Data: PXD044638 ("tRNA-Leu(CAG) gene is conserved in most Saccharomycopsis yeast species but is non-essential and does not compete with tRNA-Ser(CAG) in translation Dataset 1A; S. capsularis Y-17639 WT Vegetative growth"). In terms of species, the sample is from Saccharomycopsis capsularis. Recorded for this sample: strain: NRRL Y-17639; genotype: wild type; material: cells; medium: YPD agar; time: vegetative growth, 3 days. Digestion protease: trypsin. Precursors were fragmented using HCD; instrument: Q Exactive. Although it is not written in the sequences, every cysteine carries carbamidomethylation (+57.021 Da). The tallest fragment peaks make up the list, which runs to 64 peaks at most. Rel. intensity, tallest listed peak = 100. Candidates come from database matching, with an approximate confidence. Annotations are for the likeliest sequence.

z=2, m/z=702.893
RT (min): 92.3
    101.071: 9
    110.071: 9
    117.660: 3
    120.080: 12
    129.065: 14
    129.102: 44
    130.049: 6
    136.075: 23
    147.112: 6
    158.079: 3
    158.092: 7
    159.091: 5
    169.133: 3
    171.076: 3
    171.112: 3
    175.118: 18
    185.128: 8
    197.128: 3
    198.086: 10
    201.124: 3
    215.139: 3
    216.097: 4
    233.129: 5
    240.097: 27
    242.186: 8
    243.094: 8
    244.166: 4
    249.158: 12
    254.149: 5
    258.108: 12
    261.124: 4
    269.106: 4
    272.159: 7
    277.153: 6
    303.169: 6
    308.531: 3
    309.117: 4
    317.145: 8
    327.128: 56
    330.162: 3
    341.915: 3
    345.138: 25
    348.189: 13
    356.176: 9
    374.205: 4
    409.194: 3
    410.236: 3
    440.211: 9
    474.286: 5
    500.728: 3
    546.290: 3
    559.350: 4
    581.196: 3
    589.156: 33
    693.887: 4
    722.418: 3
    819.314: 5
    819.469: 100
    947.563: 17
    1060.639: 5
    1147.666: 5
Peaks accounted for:
ion	m/z
imm Q	101.071
b1	130.049
imm Y	136.075
y1-NH3	158.092
internal-AV	171.112
y1	175.118
internal-LT-H2O	197.128
internal-QS-H2O	198.086
internal-SL	201.124
internal-LT	215.139
internal-QS	216.097
internal-PY-CO	233.129
b2-H2O	240.097
internal-LK	242.186
internal-YL-CO	249.158
internal-TAV-H2O	254.149
b2	258.108
internal-PY	261.124
internal-TAV	272.159
internal-YL	277.153
a3	317.145
b3-H2O	327.128
b3	345.138
internal-PYL	374.205
y7++	410.236
b4-H2O	440.211
y8++	474.286
internal-PYLTA	546.290
y5	559.350
precursor-H2O++	693.887
y6	722.418
y7	819.469
y8	947.563
y9	1060.639
y10	1147.666
First choice: [Acetyl]-SQSLKPYLTAVR
Conf.: 99%
PTMs: acetylation on the N-terminus; Elemental formula: C63H105N17O19; Monoisotopic mass: 1403.7773 Da; Cleavages seen: 8 of 11; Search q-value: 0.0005